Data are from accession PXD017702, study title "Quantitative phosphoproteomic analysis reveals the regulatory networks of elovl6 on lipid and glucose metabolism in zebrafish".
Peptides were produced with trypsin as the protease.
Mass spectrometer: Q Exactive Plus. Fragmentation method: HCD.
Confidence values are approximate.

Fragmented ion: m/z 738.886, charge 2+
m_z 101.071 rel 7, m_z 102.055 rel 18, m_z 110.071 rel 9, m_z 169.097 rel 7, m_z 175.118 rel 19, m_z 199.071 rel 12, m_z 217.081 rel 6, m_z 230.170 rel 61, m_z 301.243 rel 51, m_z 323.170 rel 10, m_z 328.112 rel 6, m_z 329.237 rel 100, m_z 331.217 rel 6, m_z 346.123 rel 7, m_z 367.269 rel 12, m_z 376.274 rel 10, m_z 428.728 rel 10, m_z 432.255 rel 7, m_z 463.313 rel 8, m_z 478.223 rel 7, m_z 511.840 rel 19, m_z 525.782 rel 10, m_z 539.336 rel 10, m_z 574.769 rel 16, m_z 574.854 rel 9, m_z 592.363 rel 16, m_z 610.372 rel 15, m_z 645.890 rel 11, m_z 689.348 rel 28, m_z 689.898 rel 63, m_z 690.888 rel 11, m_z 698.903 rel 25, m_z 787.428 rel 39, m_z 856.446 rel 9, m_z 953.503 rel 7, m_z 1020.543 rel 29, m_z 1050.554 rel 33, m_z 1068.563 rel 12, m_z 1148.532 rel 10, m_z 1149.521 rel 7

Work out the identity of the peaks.
175.118 is y_1+ +R, 478.223 is y_4+ +SSE, 787.428 is y_7+ +PVI, 1148.532 is y_10+ +PPS[Phospho], 574.769 is y_10++, 329.237 is b_1+ +[TMT6plex]-V, 856.446 is y_8-H3PO4+, 428.728 is y_8-H3PO4++, 953.503 is y_9-H3PO4+, 1050.554 is y_10-H3PO4+, 525.782 is y_10-H3PO4++, 592.363 is b_4-H3PO4+, 1068.563 is b_8-H2O+, 301.243 is a_1+, 689.898 is parent-H3PO4++, 199.071 is int. SE-H2O, 217.081 is int. SE, 102.055 is imm(E), 230.170 is tag ion

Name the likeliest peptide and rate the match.
* [TMT6plex]-VPPS[Phospho]PVISSER (prob. 99%)